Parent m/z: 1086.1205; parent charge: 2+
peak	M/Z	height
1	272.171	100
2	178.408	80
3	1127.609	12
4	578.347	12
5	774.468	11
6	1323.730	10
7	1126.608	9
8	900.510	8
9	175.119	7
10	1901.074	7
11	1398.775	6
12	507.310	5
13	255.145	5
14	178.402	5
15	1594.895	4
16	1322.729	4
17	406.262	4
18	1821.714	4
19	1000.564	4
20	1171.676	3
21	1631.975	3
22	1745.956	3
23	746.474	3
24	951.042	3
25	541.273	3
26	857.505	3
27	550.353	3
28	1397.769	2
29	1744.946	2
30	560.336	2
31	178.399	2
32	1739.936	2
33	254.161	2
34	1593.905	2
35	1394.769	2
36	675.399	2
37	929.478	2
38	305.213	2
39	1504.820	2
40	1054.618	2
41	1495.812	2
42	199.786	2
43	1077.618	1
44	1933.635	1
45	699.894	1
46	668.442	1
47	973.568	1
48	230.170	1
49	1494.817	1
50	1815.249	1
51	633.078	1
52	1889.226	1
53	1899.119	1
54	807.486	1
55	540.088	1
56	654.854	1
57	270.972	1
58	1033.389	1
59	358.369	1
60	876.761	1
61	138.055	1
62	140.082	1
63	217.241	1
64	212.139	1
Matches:
1. (tmtpro)-TTAPVPEPTK(tmtpro)PGDPR: 99%
PTMs: a TMTpro tag on the N-terminus and a TMTpro tag on K10
Elemental formula: C84[13C]14H161N21[15N]4O29
Theoretical neutral mass: 2170.2243 Da
Bonds covered: 10 of 14
From protein: Zinc finger CCCH domain-containing protein 18 (ZC3H18, Q86VM9)
Measured neutral mass: 2170.226 Da
Order not fixed by the main ion series: P6-E7, P8-T9, P11-D13
Ions assigned: [(175.119, "y1"), (254.161, "y2-18"), (255.145, "y2-17"), (272.171, "y2"), (305.213, "cleaved tag"), (406.262, "b1"), (507.310, "b2"), (541.273, "y5"), (550.353, "a3"), (560.336, "b3-18"), (578.347, "b3"), (675.399, "b4"), (746.474, "a5"), (774.468, "b5"), (857.505, "int PEPTK(tmtpro)"), (900.510, "int PTK(tmtpro)PGD"), (973.568, "y6"), (1000.564, "b7"), (1171.676, "y8"), (1397.769, "y10"), (1593.905, "y12")]

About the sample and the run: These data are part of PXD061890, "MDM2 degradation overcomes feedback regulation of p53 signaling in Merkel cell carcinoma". The sample derives from Homo sapiens. Digestion: trypsin. MS2 spectra: HCD, acquired on Orbitrap Fusion Lumos.